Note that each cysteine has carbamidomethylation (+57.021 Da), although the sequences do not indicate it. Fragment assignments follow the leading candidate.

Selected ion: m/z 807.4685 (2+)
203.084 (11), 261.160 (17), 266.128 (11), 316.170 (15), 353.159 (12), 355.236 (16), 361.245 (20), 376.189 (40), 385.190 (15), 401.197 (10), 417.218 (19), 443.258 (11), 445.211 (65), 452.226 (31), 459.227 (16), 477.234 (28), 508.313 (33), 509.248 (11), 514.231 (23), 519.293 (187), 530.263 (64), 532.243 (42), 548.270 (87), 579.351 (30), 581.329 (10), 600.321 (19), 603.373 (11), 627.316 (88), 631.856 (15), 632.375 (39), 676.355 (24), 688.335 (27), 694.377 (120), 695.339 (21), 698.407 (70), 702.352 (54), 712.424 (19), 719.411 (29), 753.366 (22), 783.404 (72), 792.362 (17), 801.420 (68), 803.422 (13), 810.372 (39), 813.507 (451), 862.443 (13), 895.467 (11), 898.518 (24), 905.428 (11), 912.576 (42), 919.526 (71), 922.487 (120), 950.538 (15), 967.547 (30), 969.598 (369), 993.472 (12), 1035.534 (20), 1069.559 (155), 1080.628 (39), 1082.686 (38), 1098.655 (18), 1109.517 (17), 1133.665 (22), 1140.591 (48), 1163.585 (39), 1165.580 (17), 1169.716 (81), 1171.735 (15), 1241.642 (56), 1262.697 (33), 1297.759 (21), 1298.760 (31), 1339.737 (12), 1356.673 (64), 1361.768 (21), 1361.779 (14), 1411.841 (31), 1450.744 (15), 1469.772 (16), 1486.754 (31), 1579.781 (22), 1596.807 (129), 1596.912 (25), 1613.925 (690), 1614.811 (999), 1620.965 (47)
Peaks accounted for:
y4 603.373
y6 813.507
y7 912.576
y8 969.598
y9 1082.686
y10 1169.716
y11 1298.760
y12 1411.841
b2 203.084
b3 316.170
b4 445.211
b5 532.243
b7 702.352
b8 801.420
b11 1140.591
b5-H2O 514.231
b6-H2O 627.316
b8-H2O 783.404
a4 417.218
precursor 1613.925
Sequences that fit: {"AMLESIGVPLEK[+86.0368]LK": "about even, 45%", "AMLESIGVPLEKLK[+86.0368]": "about even, 45%"}
Localization is not certain.
Protein match: Tyrosine--tRNA ligase, cytoplasmic (Yars1, Q91WQ3) | Position in protein: 103-116 | Protein's organism: Mus musculus | Measured neutral mass: 1612.922 Da

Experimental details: The sample analysed here came from Mus musculus. Proteins were proteolysed with trypsin. Spectrometer: timsTOF Pro. Peaks come from MaxQuant's processed lists, in which most multiply charged fragments are given as 1+.